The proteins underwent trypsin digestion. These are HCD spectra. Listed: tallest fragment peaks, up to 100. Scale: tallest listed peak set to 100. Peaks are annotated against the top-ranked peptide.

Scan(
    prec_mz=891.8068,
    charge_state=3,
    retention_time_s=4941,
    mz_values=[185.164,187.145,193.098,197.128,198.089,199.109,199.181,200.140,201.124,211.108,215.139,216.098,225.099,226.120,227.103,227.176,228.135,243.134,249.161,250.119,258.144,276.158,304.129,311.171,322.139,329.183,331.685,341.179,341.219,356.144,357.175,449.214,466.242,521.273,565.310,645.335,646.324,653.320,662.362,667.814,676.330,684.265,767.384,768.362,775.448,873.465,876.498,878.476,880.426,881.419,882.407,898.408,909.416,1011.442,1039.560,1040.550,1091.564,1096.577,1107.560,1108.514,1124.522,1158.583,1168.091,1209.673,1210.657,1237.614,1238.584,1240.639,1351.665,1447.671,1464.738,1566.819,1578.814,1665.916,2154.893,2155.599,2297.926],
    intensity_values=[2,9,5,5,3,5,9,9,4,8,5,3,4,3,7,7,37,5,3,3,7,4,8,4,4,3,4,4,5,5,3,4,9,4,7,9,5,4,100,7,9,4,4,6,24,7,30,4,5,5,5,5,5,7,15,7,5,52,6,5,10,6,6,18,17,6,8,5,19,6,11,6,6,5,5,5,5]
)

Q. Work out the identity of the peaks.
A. internal TI-CO at 187.145, internal PV at 197.128, internal NT-H2O at 198.089, internal IL-CO at 199.181, a2 at 200.140, b2-NH3 at 211.108, internal TI at 215.139, internal NT at 216.098, internal SH at 225.099, internal IL at 227.176, b2 at 228.135, internal EI at 243.134, internal GYT-H2O at 304.129, internal INT-H2O at 311.171, internal GYT at 322.139, internal INT at 329.183, y6²⁺ at 331.685, b3 at 341.219, y4-NH3 at 449.214, y4 at 466.242, y5 at 565.310, y6-NH3 at 645.335, y6 at 662.362, b12-NH3²⁺ at 667.814, b12²⁺ at 676.330, y7 at 775.448, y8 at 876.498, y9 at 1039.560, y10 at 1096.577, y21-NH3²⁺ at 1158.583, b22-NH3²⁺ at 1168.091, y11 at 1209.673, b13 at 1464.738, y14 at 1566.819

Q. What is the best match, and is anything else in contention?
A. ININTIDSHVDEILGYTLPVGSFR (0.99)

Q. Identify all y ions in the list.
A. y4, y5, y6, y7, y8, y9, y10, y11 and y14.